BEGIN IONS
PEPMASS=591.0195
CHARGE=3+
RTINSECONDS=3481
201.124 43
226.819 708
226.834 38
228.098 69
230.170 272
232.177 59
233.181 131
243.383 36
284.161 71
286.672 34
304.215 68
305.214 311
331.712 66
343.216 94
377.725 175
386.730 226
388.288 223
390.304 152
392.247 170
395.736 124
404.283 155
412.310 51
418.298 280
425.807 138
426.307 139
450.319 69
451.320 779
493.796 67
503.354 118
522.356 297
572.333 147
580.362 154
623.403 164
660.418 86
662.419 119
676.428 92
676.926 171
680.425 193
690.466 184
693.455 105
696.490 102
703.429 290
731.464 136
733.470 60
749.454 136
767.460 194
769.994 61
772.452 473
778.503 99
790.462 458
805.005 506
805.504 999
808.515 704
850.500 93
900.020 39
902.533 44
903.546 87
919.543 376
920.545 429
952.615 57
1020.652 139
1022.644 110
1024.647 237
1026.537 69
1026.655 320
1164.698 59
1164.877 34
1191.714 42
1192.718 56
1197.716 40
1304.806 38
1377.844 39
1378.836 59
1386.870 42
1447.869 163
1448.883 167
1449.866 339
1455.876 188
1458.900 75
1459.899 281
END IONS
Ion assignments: y1 at 451.320 | y2 at 522.356 | y3 at 623.403 | y4 at 680.425 | y5 at 767.460 | b1 at 392.247 | b4 at 703.429 | b5 at 790.462 | b6 at 903.546 | y4-H2O at 662.419 | y4-H2O 2+ at 331.712 | y5-H2O at 749.454 | y6-H2O at 850.500 | b3-H2O at 572.333 | b5-H2O at 772.452 | whole tag at 305.214
Proposed peptides:
  [TMTpro]-SPTISITSGTAK[TMTpro] | almost certain
Calculated monoisotopic mass: 1770.0384 Da
Precursor mass error: -1.0 ppm
Bond coverage: 9 of 11
Organism: Bdellovibrio bacteriovorus

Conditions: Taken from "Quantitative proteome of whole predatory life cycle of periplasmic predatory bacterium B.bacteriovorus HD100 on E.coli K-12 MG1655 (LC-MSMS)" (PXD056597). Biological source: Bdellovibrio bacteriovorus HD100. The sample: strain: HD100 and K-12 MG1655; material: cell pellet; genotype: wild type; medium: Ca/HEPES buffer. Peptides were produced with trypsin as the protease. Acquisition instrument: Orbitrap Fusion Lumos.